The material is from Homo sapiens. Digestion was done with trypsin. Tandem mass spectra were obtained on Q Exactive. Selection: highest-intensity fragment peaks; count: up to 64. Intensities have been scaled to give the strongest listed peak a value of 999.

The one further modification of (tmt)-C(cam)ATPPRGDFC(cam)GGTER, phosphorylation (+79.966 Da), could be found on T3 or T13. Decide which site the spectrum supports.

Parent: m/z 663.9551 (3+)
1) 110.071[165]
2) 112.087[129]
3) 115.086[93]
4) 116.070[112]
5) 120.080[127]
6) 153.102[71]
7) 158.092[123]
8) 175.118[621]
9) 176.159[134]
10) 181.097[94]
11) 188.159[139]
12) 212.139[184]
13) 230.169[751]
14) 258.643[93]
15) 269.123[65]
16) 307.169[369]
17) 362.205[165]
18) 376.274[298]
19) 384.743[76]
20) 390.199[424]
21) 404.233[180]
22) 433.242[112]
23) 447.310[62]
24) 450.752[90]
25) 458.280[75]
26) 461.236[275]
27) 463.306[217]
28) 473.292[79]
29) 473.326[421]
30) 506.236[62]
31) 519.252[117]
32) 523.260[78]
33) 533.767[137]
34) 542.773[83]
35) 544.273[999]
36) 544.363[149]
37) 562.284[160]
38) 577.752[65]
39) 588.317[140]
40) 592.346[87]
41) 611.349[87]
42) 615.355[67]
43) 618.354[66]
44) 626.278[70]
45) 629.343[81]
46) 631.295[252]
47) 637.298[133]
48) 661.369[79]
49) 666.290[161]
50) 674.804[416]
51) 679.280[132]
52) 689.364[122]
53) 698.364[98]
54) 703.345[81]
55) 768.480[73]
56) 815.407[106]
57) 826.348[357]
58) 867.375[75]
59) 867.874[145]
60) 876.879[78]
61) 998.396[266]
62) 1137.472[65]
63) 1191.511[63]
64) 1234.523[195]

The ions y12^2 at 674.804, y7 at 826.348 and y9 at 998.396 fit T3 and not T13. site: T3 | peptide: (tmt)-C(cam)AT(ph)PPRGDFC(cam)GGTER.

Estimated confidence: 99%
Annotation: 175.118 y1 | 519.252 y5 | 679.280 y6 | 826.348 y7 | 998.396 y9 | 577.752 y10^2 | 626.278 y11^2 | 674.804 y12^2 | 390.199 b1 | 461.236 b2 | 158.092 y1-NH3 | 1137.472 y10-NH3 | 1234.523 y11-NH3 | 666.290 y12-NH3^2 | 544.273 b3-H3PO4 | 533.767 b8-H3PO4^2 | 362.205 a1 | 433.242 a2 | 631.295 prec-H3PO4^3 | 523.260 internal PPRGD | 112.087 imm R-NH3 | 120.080 imm F | 230.169 intact tag